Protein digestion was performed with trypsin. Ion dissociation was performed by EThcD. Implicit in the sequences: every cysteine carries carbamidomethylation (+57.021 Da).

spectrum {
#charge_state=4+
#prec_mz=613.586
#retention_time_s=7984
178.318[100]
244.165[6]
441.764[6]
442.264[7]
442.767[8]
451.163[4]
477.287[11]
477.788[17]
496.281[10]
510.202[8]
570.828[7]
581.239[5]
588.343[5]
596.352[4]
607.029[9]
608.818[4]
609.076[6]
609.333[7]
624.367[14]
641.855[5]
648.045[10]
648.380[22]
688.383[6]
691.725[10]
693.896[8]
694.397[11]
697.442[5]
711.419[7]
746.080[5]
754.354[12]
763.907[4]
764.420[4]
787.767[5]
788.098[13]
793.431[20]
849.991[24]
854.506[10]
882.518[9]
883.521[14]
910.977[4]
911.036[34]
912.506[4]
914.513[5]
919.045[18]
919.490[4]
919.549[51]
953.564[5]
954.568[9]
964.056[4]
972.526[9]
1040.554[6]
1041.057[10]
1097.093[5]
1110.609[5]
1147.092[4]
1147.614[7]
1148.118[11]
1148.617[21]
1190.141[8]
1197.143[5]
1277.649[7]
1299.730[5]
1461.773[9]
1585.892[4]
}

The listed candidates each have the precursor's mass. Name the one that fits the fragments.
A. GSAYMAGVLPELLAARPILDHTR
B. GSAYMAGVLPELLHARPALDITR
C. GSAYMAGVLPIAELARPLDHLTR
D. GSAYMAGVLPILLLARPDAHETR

C, sequence GSAYMAGVLPIAELARPLDHLTR. b, y, c and z ions with a match: 17 for A, 15 for B, 23 for C and 16 for D.

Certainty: 99%
Assignments: 849.991 [z(15)^2] | 648.380 [y(18)^3 iso1] | 1148.617 [c(12)] | 793.431 [z(22)^3] | 624.367 [y(17)^3] | 754.354 [c(8)] | 1148.118 [c(22)^2 iso1] | 648.045 [y(18)^3] | 1041.057 [c(20)^2 iso1] | 691.725 [y(19)^3] | 496.281 [z(8)^2] | 1461.773 [c(15)] | 510.202 [b(5)] | 609.333 [precursor-NH3^4] | 1277.649 [c(13)] | 1147.614 [c(22)^2] | 609.076 [precursor-H2O^4] | 688.383 [z(12)^2] | 1040.554 [c(20)^2] | 914.513 [c(18)^2] | 581.239 [b(6)] | 746.080 [y(20)^3] | 1097.093 [c(21)^2] | 588.343 [z(10)^2] | 1110.609 [z(20)^2] | 764.420 [z(21)^3] | 596.352 [y(10)^2] | 1585.892 [z(14)]